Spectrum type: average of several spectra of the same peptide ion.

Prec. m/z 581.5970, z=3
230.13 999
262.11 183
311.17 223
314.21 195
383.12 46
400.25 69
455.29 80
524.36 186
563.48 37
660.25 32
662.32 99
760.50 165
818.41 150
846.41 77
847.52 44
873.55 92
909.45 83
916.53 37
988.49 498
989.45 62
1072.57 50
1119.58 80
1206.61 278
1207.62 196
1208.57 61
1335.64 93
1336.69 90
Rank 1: YM(ox)PESMDIVHYVDK 0.98
Modifications: oxidation on M2; Elemental formula: C77H115N17O25S2; Share of listed intensity explained: 51%; Bonds covered: 9 of 13; Order not fixed by the main ion series: Y1-M2, V9-H10, Y11-V12, D13-K14
Ion assignments:
262.11	y2 +DK
524.36	y4 +YV
760.50	y6 +VH
873.55	y7 +I
988.49	y8 +D
1119.58	y9 +M
1206.61	y10 +S
1335.64	y11 +E
311.17	b2 +YM(ox)
989.45	y8+i
1207.62	y10+i
1336.69	y11+i

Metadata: This one is from Escherichia coli. The experiment used HCD for fragmentation. Low-resolution MS/MS; allow 0.5 m/z on fragment masses.